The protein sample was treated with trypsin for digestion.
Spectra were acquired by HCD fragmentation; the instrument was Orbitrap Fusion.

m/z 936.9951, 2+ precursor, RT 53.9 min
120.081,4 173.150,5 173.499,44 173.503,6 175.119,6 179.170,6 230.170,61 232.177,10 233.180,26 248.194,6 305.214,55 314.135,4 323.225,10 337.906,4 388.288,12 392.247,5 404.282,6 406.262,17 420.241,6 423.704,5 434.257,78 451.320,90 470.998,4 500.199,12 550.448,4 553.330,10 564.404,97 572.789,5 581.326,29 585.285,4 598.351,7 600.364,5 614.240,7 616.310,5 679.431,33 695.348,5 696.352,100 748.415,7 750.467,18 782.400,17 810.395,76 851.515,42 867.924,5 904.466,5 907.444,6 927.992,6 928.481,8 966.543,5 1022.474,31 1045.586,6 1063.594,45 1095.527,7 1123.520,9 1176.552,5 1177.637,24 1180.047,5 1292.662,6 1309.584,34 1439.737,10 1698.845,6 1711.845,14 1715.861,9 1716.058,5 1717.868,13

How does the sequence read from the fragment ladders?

Precursor record: m/z 936.9951 | charge 2+ | neutral mass 1871.976 Da.

y series, C-terminal residue first, counted from water plus a proton (19.018):
y1 451.320: +432.302 = K(+304.21)
y2 564.404: +113.084 = L/I
y3 679.431: +115.027 = D
y4 750.467: +71.036 = A
y5 851.515: +101.048 = T
y6 966.543: +115.028 = D
y7 1063.594: +97.051 = P
y8 1177.637: +114.043 = N
y9 1292.662: +115.025 = D
y10 1439.737: +147.075 = F
Spacing between the final y ion and MH+: 433.25 = E with the terminal +304.21

b series (read from the N-terminus; start 1.007, a proton):
b1 434.257: +433.250 = E with the terminal +304.21
b2 581.326: +147.069 = F
b3 696.352: +115.026 = D
b4 810.395: +114.043 = N
b5 907.444: +97.049 = P
b6 1022.474: +115.030 = D
b7 1123.520: +101.046 = T
b? 1309.584: +186.064 = a gap (could be W, or A + D, or E + G, in either order)
Taking water and the last b ion from MH+ leaves 545.39 = a gap (could be K(+304.21) + L/I, in either order)

(tmtpro)-EFDNPDTADLK(tmtpro) is the matched peptide, and its calculated mass is 1871.976 Da. The masses do not tell L from I, so that choice is not read from the ladders.

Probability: 0.99
Interpreted peaks:
120.081  imm(F)
305.214  whole tag
314.135  int(PDT)
406.262  a1
434.257  b1
451.320  y1
500.199  int(PDTAD)
553.330  a2
564.404  y2
581.326  b2
679.431  y3
696.352  b3
750.467  y4
782.400  a4
810.395  b4
851.515  y5
907.444  b5
927.992  p-H2O++
928.481  p-NH3++
966.543  y6
1022.474  b6
1045.586  y7-H2O
1063.594  y7
1095.527  a7
1123.520  b7
1176.552  b8-H2O
1177.637  y8
1292.662  y9
1309.584  b9
1439.737  y10